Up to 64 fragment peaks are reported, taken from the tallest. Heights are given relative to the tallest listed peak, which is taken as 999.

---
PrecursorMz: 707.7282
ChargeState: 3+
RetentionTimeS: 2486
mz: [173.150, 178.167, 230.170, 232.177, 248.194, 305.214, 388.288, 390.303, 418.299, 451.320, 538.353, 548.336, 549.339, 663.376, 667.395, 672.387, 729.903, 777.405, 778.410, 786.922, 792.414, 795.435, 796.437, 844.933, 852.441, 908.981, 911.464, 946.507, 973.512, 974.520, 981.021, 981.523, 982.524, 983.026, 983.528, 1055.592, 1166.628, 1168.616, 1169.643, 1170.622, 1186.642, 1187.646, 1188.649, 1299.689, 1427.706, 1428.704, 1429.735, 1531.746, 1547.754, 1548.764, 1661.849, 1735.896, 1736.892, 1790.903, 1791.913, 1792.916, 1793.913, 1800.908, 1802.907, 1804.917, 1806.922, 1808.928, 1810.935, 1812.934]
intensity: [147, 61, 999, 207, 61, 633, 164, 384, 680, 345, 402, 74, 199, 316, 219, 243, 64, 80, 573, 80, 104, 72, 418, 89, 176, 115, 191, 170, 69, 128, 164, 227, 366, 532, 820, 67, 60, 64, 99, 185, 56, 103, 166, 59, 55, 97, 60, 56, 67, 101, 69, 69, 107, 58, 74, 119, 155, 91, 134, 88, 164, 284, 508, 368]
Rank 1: (tmtpro)-IMNDK(tmtpro)DEESK(tmtpro)
How sure: very high, 99%
Mods: a TMTpro tag on the N-terminus, a TMTpro tag on K5 and a TMTpro tag on K10; Calculated mass: 2120.1605 Da; Error: +1.1 ppm; Bond coverage: 9 of 9; Observed mass: 2120.163 Da; Residues whose order the peaks leave open: none
Peak labels:
m/z 451.320: y1 +K(tmtpro)
m/z 538.353: y2 +S
m/z 667.395: y3 +E
m/z 796.437: y4 +E
m/z 911.464: y5 +D
m/z 672.387: y6 2+ +K(tmtpro)
m/z 729.903: y7 2+ +D
m/z 786.922: y8 2+ +N
m/z 852.441: y9 2+ +M
m/z 418.299: b1 +(tmtpro)-I
m/z 549.339: b2 +M
m/z 663.376: b3 +N
m/z 778.410: b4 +D
m/z 792.414: b8 2+
m/z 390.303: a1
m/z 777.405: internal NDK(tmtpro)D
m/z 305.214: tag ion

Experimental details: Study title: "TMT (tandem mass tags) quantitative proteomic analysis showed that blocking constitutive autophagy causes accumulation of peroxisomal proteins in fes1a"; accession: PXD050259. Taxonomy: Arabidopsis thaliana. The sample: material: seedlings; medium: MS solid medium. Protease for the digest: trypsin. Instrument: Q Exactive HF; fragmentation: HCD.